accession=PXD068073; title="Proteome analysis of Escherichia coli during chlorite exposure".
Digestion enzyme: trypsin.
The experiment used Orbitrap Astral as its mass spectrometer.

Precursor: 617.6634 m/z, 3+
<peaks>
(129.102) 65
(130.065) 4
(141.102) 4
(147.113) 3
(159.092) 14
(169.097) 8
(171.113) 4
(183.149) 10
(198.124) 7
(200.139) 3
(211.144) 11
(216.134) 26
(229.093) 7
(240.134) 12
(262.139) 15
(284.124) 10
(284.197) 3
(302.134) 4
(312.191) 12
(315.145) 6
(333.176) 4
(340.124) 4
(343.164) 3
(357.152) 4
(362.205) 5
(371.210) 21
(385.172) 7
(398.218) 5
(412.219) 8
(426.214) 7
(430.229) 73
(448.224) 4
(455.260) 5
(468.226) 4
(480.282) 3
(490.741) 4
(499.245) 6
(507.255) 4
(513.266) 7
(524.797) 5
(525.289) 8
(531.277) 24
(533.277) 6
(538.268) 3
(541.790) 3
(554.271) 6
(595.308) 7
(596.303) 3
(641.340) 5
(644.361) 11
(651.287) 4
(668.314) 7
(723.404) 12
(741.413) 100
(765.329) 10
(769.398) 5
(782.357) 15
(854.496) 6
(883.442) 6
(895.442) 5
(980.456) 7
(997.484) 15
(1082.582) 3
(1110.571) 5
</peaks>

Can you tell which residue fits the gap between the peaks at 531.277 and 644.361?
The gap comes to 113.084. The residue that fits is leucine or isoleucine (L/I), residue mass 113.084.

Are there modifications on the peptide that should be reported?
No, there is none to report.

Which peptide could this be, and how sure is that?
SKPAAWQNNLPLTPADK
Estimated confidence: firm, 99%
Next best: none close

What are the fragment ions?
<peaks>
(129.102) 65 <y1-H2O>
(130.065) 4 <unknown>
(141.102) 4 <internal PA-CO>
(147.113) 3 <y1>
(159.092) 14 <W immonium>
(169.097) 8 <internal PA>
(171.113) 4 <unknown>
(183.149) 10 <internal LP-CO>
(198.124) 7 <b2-H2O>
(200.139) 3 <unknown>
(211.144) 11 <internal LP>
(216.134) 26 <b2>
(229.093) 7 <internal NN>
(240.134) 12 <internal PAA>
(262.139) 15 <y2>
(284.124) 10 <internal PAD>
(284.197) 3 <unknown>
(302.134) 4 <unknown>
(312.191) 12 <internal PLT>
(315.145) 6 <internal WQ>
(333.176) 4 <y3>
(340.124) 4 <unknown>
(343.164) 3 <unknown>
(357.152) 4 <internal QNN>
(362.205) 5 <y7-H2O++>
(371.210) 21 <y7++>
(385.172) 7 <internal TPAD>
(398.218) 5 <unknown>
(412.219) 8 <y4-H2O>
(426.214) 7 <internal PAAW>
(430.229) 73 <y4>
(448.224) 4 <unknown>
(455.260) 5 <b5>
(468.226) 4 <unknown>
(480.282) 3 <internal PLTPA>
(490.741) 4 <unknown>
(499.245) 6 <b9++>
(507.255) 4 <unknown>
(513.266) 7 <y5-H2O>
(524.797) 5 <unknown>
(525.289) 8 <unknown>
(531.277) 24 <y5>
(533.277) 6 <y10-NH3++>
(538.268) 3 <unknown>
(541.790) 3 <y10++>
(554.271) 6 <internal PAAWQ>
(595.308) 7 <b11-H2O++>
(596.303) 3 <unknown>
(641.340) 5 <b6>
(644.361) 11 <y6>
(651.287) 4 <unknown>
(668.314) 7 <internal PAAWQN>
(723.404) 12 <y7-H2O>
(741.413) 100 <y7>
(765.329) 10 <unknown>
(769.398) 5 <b7>
(782.357) 15 <unknown>
(854.496) 6 <y8>
(883.442) 6 <b8>
(895.442) 5 <unknown>
(980.456) 7 <b9-NH3>
(997.484) 15 <b9>
(1082.582) 3 <y10>
(1110.571) 5 <b10>
</peaks>

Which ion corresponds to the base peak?
That's y7 at m/z 741.413, in other words the last 7 residues (PLTPADK), charge 1+.

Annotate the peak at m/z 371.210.
Peak at m/z 371.210, assigned y7++: the last 7 residues (PLTPADK), charge 2+.